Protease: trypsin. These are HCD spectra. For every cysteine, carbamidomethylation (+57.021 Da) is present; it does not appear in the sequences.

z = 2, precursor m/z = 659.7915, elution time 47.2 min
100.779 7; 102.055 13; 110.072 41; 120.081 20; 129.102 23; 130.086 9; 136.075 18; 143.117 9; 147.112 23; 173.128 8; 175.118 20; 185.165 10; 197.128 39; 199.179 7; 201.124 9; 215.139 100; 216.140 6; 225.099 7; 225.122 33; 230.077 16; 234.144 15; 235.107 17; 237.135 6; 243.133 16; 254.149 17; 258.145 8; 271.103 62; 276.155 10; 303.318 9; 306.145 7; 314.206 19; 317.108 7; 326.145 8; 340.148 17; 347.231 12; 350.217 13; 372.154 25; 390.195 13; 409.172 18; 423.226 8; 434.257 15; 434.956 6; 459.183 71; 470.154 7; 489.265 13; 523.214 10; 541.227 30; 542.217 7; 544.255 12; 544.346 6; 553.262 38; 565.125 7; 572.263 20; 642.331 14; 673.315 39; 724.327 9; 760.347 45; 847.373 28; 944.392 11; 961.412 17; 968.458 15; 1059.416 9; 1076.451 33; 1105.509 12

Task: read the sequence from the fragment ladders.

Precursor record: m/z 659.7915 | charge 2+ | neutral mass 1317.568 Da.

y ions: C-terminus first, starting mass water plus a proton (19.018):
y2 271.103: +252.085 = perhaps D + H (order unknown)
y3 372.154: +101.051 = T
y4 459.183: +87.029 = S
y5 572.263: +113.080 = L/I
y6 673.315: +101.052 = T
y7 760.347: +87.032 = S
y8 847.373: +87.026 = S
y9 961.412: +114.039 = N
y10 1076.451: +115.039 = D
From the last y ion to the whole peptide (MH+): 242.12 = perhaps E + L/I, or K + N (order unknown)

Reading, N- to C-terminus: [gap 242.12]DNSSTLST[gap 252.085] (unresolved stretches are given as masses). Leu and Ile weigh the same, so both are written L.

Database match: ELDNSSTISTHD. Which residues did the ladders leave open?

The gap of 242.12 is EL, calculated 242.127.
The gap of 252.085 is HD, calculated 252.086.
Whole peptide: calculated 1317.568 Da, measured 1317.568.

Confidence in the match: 99%
Ions assigned: 102.06 = a(1) | 110.07 = H immonium | 173.13 = int. IS-CO | 201.12 = int. IS | 215.14 = a(2) | 225.12 = b(2)-H2O | 230.08 = int. DN | 243.13 = b(2) | 271.10 = y(2) | 317.11 = int. DNS | 326.15 = int. STH | 340.15 = b(3)-H2O | 372.15 = y(3) | 459.18 = y(4) | 541.23 = b(5)-H2O | 542.22 = b(5)-NH3 | 572.26 = y(5) | 673.32 = y(6) | 760.35 = y(7) | 847.37 = y(8) | 944.39 = y(9)-NH3 | 961.41 = y(9) | 1059.42 = y(10)-NH3 | 1076.45 = y(10)